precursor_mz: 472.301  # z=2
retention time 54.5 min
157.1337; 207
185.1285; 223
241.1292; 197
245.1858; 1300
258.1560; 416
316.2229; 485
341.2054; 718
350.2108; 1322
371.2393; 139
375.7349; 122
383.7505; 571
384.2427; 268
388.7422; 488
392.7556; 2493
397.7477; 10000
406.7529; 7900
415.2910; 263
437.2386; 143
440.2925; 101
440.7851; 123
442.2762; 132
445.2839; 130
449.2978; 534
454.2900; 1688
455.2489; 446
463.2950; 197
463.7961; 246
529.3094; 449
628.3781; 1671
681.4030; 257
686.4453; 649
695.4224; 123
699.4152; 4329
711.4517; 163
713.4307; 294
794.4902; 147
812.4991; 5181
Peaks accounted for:
  397.7477 b8-H2O++
  406.7529 b8++
  812.4991 b8+
  699.4152 b7+
  628.3781 b6+
  350.2108 b7++
  245.1858 y2+
  341.2054 b7-H2O++
  686.4453 y7+
  316.2229 y3+
  529.3094 b5+
  258.1560 b2+
  415.2910 y4+
  681.4030 b7-H2O+
  185.1285 AL internal
  157.1337 AL-CO internal
  241.1292 b2-NH3+
  463.2950 prec-H2O++
  794.4902 b8-H2O+
  371.2393 b3+
Interpretation: TRLGTVALL - very high, 99%
Mods: none
Theoretical neutral mass: 942.5862 Da
Bonds covered: 6 of 8
Species: Homo sapiens
Measured neutral mass: 942.587 Da
Residues whose order the peaks leave open: T1-R2, G4-T5

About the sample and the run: Sampled organism(s): Homo sapiens. Sample conditions: material: CD34-enriched hematopoietic progenitor cells from mobilized blood; clinical group: benign (no hematological malignancy); extract: HLA class I peptides (W6/32 immunoaffinity); method: nano-LC-MS/MS, Orbitrap Fusion Lumos, CID, positive. Enzyme: none (no digestion step). The experiment used CID for fragmentation.